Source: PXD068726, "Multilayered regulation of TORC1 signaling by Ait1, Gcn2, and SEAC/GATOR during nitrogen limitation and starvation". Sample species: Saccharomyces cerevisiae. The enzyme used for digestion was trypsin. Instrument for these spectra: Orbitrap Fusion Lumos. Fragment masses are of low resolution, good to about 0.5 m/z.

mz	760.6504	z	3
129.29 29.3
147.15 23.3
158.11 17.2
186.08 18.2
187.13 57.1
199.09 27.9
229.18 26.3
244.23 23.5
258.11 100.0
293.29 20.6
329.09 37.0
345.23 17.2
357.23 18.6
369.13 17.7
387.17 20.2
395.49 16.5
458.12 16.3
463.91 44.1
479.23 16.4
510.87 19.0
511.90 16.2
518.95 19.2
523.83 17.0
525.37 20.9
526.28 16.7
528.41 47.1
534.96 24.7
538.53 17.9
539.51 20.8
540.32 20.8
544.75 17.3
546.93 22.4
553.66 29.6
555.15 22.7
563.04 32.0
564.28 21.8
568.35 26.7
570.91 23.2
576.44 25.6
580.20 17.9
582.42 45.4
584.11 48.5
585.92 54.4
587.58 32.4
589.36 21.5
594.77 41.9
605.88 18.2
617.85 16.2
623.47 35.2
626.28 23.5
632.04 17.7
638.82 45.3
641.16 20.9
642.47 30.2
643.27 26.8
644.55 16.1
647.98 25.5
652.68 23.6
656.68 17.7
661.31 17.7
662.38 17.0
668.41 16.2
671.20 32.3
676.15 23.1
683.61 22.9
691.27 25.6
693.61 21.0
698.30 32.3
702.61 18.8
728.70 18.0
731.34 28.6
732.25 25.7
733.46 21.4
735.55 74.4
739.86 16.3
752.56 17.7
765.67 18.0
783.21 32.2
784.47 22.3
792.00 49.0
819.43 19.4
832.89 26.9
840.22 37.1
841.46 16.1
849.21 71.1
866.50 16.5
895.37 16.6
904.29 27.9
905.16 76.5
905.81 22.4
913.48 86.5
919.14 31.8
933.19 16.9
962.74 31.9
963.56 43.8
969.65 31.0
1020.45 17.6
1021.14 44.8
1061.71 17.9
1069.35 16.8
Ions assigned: y7^2 = 463.91, y9^2 +DE = 585.92, y12^2 +S(+79.97)DD = 784.47, y15^2 +ENL = 962.74, y17^2 +DV = 1069.35, b3 +AAD = 258.11, b4 +V = 357.23, y1-17 = 158.11, y12-98^2 = 735.55, y13-98^2 = 792.00, y8^2 or y13-98^3 = 528.41
Shortlist:
1. AADVENLS(+79.97)DDDEHRQNESR, 98%
Chemical formula: C85H135N30O42P
Theoretical neutral mass: 2278.9088 Da
Explained intensity: 17%
Bonds covered: 6 of 18
Protein match: Bud site selection protein 3 (BUD3, P25558)
Protein positions: 1068-1086
Protein's organism: Saccharomyces cerevisiae
Measured neutral mass: 2278.929 Da